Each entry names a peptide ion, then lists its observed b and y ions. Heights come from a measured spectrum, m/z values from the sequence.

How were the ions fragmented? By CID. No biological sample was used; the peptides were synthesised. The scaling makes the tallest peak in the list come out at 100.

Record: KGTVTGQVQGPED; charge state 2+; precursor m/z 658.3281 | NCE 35
186.124	1	b2
263.087	1	y2
287.171	1	b3
360.140	18	y3
386.222	9	b8++
386.240	9	b4
417.162	48	y4
450.251	1	b9++
478.762	1	b10++
487.287	6	b5
527.288	10	b11++
544.309	3	b6
545.220	35	y5
591.809	35	b12++
644.289	14	y6
672.367	15	b7
771.436	61	b8
772.347	20	y7
829.369	7	y8
899.495	100	b9
930.416	13	y9
956.516	35	b10
1029.485	1	y10
1053.569	2	b11
1130.532	1	y11
1182.611	1	b12
1187.554	2	y12

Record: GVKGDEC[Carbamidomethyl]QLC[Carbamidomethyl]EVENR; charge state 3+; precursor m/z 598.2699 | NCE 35
175.119	1	y1
229.124	1	b5++
259.140	2	y4++
285.192	2	b3
289.162	18	y2
323.661	3	y5++
342.214	1	b4
373.661	3	b7++
403.677	40	y6++
418.204	62	y3
437.690	20	b8++
457.241	5	b5
460.219	18	y7++
494.232	56	b9++
517.273	43	y4
524.248	7	y8++
574.247	30	b10++
586.283	28	b6
638.768	28	b11++
646.315	55	y5
668.785	3	y10++
688.303	44	b12++
726.298	3	y11++
746.314	13	b7
752.824	22	b13++
754.809	18	y12++
806.346	100	y6
809.845	7	b14++
818.856	8	y13++
874.372	23	b8
919.430	20	y7
987.456	19	b9
1047.489	1	y8
1147.487	2	b10
1276.530	1	b11

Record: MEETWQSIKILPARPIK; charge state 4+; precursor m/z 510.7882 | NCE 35
147.113	1	y1
171.788	1	y4+++
179.128	1	y3++
195.467	1	y5+++
227.818	3	y6+++
257.179	1	y4++
260.197	1	y2
261.090	12	b2
265.513	1	y7+++
303.208	1	y8+++
341.224	6	y6++
345.906	1	y9+++
357.250	1	y3
383.601	2	y10+++
390.133	3	b3
412.611	3	y11+++
454.308	3	y8++
455.298	3	y12+++
491.181	5	b4
513.351	1	y4
517.324	2	y13+++
518.355	1	y9++
551.007	16	y14+++
561.968	1	b14+++
584.388	2	y5
594.319	100	b15+++
618.414	6	y11++
623.810	2	b10++
637.035	43	y16+++
677.260	1	b5
681.441	28	y6
682.443	15	y12++
764.397	1	b13++
775.482	5	y13++
794.525	3	y7
805.319	1	b6
826.006	4	y14++
842.448	1	b14++
890.528	1	y15++
890.974	1	b15++
892.351	1	b7
907.609	1	y8
947.516	1	b16++
1005.435	1	b8
1035.704	1	y9
1133.530	1	b9
1246.614	1	b10

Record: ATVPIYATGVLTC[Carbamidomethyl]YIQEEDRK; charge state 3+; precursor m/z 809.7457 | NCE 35
272.160	1	b3
303.214	1	y2
338.667	1	y5++
369.213	1	b4
418.241	1	y3
459.238	1	y7++
482.297	1	b5
547.283	1	y4
645.361	1	b6
671.309	1	y10++
676.326	1	y5
716.398	1	b7
727.851	1	y11++
777.385	2	y12++
817.445	1	b8
856.420	4	y14++
874.467	1	b9
891.938	5	y15++
917.469	1	y7
973.470	12	y16++
973.535	12	b10
1030.012	1	y17++
1078.538	100	y18++
1080.532	7	y8
1086.619	1	b11
1128.073	6	y19++
1141.062	1	b20++
1187.667	1	b12
1240.563	1	y9
1341.610	1	y10
1347.698	1	b13

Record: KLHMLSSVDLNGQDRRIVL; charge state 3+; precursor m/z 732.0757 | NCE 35
231.170	1	y2
242.186	2	b2
312.189	1	b5++
328.732	15	y5++
344.254	1	y3
379.245	3	b3
386.245	1	y6++
399.221	1	b7++
450.275	1	y7++
478.785	1	y8++
500.355	1	y4
506.268	1	b9++
510.286	4	b4
535.807	3	y9++
562.810	2	b10++
592.349	44	y10++
623.370	6	b5
648.342	1	b12++
649.862	4	y11++
656.457	10	y5
699.397	6	y12++
710.402	17	b6
712.372	2	b13++
742.913	8	y13++
769.885	1	b14++
771.484	1	y6
786.429	46	y14++
797.434	1	b7
842.971	80	y15++
847.936	1	b15++
896.502	2	b8
899.542	5	y7
908.491	100	y16++
925.986	1	b16++
956.564	1	y8
977.020	70	y17++
982.528	3	b17++
1011.529	15	b9
1032.063	3	b18++
1033.562	28	y18++
1070.607	1	y9
1124.613	1	b10
1183.691	1	y10
1238.656	1	b11
1295.678	1	b12
1298.718	1	y11
1538.763	3	b14

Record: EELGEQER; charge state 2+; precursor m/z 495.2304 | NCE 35
175.119	8	y1
259.092	7	b2
281.135	2	y4++
304.162	24	y2
309.646	1	y5++
366.188	100	y6++
372.177	17	b3
429.198	2	b4
430.709	1	y7++
432.220	70	y3
558.241	2	b5
561.263	17	y4
618.284	69	y5
686.299	1	b6
731.368	22	y6
815.342	2	b7
860.411	1	y7

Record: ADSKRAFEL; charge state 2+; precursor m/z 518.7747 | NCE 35
187.071	2	b2
261.145	2	y2
274.103	1	b3
315.172	1	b6++
318.179	1	y5++
382.227	1	y6++
388.706	3	b7++
402.198	1	b4
408.213	2	y3
425.743	100	y7++
453.227	16	b8++
479.250	5	y4
483.256	7	y8++
558.299	2	b5
629.337	2	b6
635.351	5	y5
763.446	2	y6
776.405	6	b7
850.478	3	y7
905.448	2	b8
965.505	1	y8